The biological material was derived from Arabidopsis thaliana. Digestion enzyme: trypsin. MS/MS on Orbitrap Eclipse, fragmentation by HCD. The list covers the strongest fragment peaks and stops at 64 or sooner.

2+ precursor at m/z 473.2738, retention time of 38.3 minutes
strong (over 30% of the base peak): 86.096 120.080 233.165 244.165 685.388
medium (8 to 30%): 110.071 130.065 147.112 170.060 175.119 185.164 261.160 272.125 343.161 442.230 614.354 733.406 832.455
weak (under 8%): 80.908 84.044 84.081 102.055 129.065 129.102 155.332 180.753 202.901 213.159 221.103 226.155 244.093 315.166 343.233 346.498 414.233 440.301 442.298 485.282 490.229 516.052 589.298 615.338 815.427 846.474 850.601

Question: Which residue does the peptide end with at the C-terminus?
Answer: K (lysine).

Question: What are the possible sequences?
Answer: IFAGDVVPK
Conf.: very high

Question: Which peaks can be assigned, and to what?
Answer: 147.112 [y1+] | 244.165 [y2+] | 343.233 [y3+] | 442.298 [y4+] | 614.354 [y6+] | 685.388 [y7+] | 832.455 [y8+] | 261.160 [b2+] | 129.102 [y1-H2O+] | 226.155 [y2-H2O+] | 815.427 [y8-NH3+] | 233.165 [a2+] | 129.065 [internal AG] | 244.093 [internal AGD] | 272.125 [internal GDV] | 343.161 [internal AGDV] | 84.081 [imm. K-NH3] | 86.096 [imm. L/I] | 120.080 [imm. F]

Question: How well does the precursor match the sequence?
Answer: That is an error of -0.1 ppm, since the calculated m/z is 473.2738.